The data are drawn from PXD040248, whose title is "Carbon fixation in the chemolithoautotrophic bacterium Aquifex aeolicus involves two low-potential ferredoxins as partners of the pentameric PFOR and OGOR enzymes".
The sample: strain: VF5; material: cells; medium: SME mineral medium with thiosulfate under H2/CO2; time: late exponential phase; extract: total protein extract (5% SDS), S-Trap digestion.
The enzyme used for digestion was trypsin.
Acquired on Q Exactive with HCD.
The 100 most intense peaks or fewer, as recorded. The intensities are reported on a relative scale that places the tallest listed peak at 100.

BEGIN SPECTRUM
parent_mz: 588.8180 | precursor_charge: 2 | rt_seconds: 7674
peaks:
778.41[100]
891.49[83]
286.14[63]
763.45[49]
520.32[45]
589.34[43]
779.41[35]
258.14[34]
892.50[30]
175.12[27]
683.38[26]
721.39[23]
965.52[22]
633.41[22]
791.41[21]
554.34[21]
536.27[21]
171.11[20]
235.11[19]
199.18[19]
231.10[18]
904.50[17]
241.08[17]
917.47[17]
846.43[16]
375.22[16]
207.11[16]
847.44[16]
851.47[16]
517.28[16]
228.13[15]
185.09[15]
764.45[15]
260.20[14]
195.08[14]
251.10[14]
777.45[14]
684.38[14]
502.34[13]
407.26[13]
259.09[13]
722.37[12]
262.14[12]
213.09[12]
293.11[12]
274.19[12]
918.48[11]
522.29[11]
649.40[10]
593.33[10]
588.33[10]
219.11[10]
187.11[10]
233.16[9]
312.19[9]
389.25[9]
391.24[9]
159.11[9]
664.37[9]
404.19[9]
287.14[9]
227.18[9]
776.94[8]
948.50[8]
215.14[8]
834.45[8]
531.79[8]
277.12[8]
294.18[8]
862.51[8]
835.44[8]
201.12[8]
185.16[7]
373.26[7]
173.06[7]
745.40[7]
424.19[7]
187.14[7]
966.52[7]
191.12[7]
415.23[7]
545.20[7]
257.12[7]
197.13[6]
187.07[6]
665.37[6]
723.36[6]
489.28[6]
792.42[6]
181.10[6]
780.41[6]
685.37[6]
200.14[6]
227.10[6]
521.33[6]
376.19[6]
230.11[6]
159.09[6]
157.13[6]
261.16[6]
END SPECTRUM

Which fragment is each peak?
262.14 -> y2 +DK; 375.22 -> y3 +L; 522.29 -> y4 +F; 593.33 -> y5 +A; 664.37 -> y6 +A; 721.39 -> y7 +G; 778.41 -> y8 +G; 891.49 -> y9 +L; 173.06 -> b2 +DG; 286.14 -> b3 +I; 258.14 -> a3; 228.13 -> int(LGG); 257.12 -> int(GGAA); 287.14 -> b3 iso1; 665.37 -> y6 iso1; 779.41 -> y8 iso1; 780.41 -> y8 iso2; 892.50 -> y9 iso1

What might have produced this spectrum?
DGILGGAAFLDK, 0.99

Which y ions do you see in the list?
y2, y3, y4, y5, y6, y7, y8 and y9.

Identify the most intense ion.
mz=778.41; ion=y8; description=the last 8 residues (GGAAFLDK), charge 1+

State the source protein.
Uncharacterized protein (aq_390, O66711), residues 119 to 130.

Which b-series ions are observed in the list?
b2 and b3.